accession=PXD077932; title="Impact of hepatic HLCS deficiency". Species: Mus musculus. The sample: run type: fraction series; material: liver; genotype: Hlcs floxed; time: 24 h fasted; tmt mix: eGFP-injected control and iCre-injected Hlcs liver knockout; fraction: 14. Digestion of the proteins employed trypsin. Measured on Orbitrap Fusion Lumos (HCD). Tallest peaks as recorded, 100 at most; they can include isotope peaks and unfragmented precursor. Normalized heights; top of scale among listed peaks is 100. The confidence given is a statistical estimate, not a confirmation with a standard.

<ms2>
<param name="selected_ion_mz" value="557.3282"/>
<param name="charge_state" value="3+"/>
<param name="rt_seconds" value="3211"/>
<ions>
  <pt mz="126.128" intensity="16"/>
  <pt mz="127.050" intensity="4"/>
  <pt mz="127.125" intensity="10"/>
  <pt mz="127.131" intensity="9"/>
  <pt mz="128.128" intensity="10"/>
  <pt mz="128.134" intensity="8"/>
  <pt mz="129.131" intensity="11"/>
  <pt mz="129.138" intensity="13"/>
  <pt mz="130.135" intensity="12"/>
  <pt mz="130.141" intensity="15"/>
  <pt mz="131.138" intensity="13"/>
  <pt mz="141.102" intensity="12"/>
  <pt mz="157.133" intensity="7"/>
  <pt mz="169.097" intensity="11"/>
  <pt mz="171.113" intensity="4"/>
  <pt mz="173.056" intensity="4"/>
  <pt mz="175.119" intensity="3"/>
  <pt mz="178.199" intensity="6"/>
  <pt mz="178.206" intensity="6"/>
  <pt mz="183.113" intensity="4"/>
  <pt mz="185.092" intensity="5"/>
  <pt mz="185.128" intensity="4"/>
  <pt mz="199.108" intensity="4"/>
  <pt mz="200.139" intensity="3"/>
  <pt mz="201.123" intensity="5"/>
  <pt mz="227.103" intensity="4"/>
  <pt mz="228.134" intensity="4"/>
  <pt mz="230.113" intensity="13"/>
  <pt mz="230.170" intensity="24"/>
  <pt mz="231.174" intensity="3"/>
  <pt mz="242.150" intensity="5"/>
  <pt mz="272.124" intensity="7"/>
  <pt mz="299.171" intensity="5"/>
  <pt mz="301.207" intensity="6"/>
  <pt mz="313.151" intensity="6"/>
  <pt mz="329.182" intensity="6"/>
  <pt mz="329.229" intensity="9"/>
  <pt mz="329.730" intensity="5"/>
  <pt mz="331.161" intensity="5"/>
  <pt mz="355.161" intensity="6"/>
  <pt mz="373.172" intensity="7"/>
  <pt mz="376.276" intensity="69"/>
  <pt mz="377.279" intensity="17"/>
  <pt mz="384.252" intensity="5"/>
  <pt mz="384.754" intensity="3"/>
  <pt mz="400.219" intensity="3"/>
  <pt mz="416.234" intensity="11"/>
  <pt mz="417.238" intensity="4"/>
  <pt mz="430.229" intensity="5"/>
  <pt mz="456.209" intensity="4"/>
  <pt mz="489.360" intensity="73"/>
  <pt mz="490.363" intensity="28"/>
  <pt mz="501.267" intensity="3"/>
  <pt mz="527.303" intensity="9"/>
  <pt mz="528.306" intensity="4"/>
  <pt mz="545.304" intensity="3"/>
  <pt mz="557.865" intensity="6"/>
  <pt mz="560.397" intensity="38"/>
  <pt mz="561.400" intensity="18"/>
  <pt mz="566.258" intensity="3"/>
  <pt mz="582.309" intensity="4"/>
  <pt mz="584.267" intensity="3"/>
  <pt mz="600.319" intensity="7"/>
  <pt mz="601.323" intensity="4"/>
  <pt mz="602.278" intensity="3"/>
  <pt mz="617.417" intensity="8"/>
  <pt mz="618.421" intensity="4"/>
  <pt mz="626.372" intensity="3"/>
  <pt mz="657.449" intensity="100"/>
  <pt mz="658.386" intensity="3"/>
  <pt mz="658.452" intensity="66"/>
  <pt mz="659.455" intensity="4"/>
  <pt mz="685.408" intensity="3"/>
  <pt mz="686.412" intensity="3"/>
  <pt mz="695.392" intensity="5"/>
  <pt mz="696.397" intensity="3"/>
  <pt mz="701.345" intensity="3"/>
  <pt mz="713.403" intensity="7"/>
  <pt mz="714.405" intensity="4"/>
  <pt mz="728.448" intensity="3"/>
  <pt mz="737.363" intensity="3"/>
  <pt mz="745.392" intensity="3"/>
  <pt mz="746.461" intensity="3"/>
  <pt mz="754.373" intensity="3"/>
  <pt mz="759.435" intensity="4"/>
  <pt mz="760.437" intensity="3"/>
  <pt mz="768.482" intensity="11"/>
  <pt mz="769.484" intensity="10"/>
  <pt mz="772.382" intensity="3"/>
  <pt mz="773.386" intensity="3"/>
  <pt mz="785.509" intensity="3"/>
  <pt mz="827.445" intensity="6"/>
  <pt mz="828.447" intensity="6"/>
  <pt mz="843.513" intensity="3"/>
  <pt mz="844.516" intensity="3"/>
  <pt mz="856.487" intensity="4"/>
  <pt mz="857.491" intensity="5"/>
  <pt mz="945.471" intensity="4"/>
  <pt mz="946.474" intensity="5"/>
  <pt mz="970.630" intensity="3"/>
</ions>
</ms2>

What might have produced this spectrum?
GDVTTQVALQPALK[+229.1629] (very high, 99%)

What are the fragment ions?
| m/z | ion |
|---|---|
| 126.13 | tag reporter |
| 127.13 | tag reporter |
| 127.13 | tag reporter |
| 128.13 | tag reporter |
| 128.13 | tag reporter |
| 129.13 | tag reporter |
| 129.14 | tag reporter |
| 130.14 | tag reporter |
| 130.14 | tag reporter |
| 131.14 | tag reporter |
| 141.10 | internal-PA-CO |
| 157.13 | internal-AL-CO |
| 169.10 | internal-PA |
| 171.11 | internal-VA |
| 173.06 | b2 |
| 183.11 | internal-VT-H2O |
| 185.13 | internal-AL |
| 200.14 | internal-QV-CO |
| 201.12 | internal-VT |
| 228.13 | internal-QV |
| 230.11 | internal-TQ |
| 230.17 | intact tag |
| 231.17 | intact tag 13C |
| 242.15 | internal-LQ |
| 272.12 | b3 |
| 299.17 | internal-QVA |
| 313.15 | internal-TTQ-H2O |
| 329.18 | internal-TQV |
| 329.23 | y4 2+ |
| 329.73 | y4 2+ 13C |
| 331.16 | internal-TTQ |
| 355.16 | b4-H2O |
| 373.17 | b4 |
| 376.28 | y1 |
| 377.28 | y1 13C |
| 400.22 | internal-TQVA |
| 430.23 | internal-VTTQ |
| 456.21 | b5-H2O |
| 489.36 | y2 |
| 490.36 | y2 13C |
| 560.40 | y3 |
| 561.40 | y3 13C |
| 584.27 | b6-H2O |
| 602.28 | b6 |
| 657.45 | y4 |
| 658.45 | y4 13C |
| 659.46 | y4 13C2 |
| 701.35 | b7 |
| 754.37 | b8-H2O |
| 768.48 | y5-NH3 |
| 769.48 | y5-NH3 13C |
| 772.38 | b8 |
| 785.51 | y5 |